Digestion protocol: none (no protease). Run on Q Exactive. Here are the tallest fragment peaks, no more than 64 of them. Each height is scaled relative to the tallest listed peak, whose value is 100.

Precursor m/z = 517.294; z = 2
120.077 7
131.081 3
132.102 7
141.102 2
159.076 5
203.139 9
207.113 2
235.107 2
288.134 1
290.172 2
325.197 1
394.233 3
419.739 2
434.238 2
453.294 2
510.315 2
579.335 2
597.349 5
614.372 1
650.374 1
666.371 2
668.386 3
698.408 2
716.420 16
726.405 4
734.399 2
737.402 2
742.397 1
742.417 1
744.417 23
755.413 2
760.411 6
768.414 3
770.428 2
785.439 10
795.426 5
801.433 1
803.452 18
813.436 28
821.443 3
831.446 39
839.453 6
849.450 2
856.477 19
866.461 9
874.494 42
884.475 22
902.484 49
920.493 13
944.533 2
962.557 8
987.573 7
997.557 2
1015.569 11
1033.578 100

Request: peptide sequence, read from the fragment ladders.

The precursor m/z of 517.294 at charge 2+ translates to a neutral mass of 1032.573 Da.

The y series goes from the C-terminus, and its starting value is water plus a proton (19.018):
y1 132.102: +113.084 = L/I
y2 203.139: +71.037 = A
y3 290.172: +87.033 = S
Gap from the last y ion to MH+: 743.41 = a gap, left open

Reading the b ions from the N-terminus, with a proton (1.007) as the start:
b ion 325.197: +324.190 = a gap, left open
b ion 453.294: +128.097 = K
b ion 510.315: +57.021 = G
b ion 597.349: +87.034 = S
b ion 744.417: +147.068 = F
b ion 831.446: +87.029 = S
b ion 902.484: +71.038 = A
Gap between the last b ion and the whole peptide (MH+, less water): 113.09 = L/I

That gives [gap 324.190]KGSFSAL; these steps do not settle the rest. I and L are not distinguished.

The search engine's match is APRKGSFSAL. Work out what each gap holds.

324.190: APR, 324.191 by calculation
Its calculated mass is 1032.572 Da, and the precursor gives 1032.573.

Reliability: near certain, 99%
Marked peaks: 132.102 (y(1)); 141.102 (a(2)); 203.139 (y(2)); 290.172 (y(3)); 325.197 (b(3)); 453.294 (b(4)); 510.315 (b(5)); 579.335 (b(6)-H2O); 597.349 (b(6)); 716.420 (a(7)); 726.405 (b(7)-H2O); 744.417 (b(7)); 803.452 (a(8)); 813.436 (b(8)-H2O); 831.446 (b(8)); 874.494 (a(9)); 884.475 (b(9)-H2O); 902.484 (b(9)); 944.533 (y(9)-H2O); 1033.578 (precursor)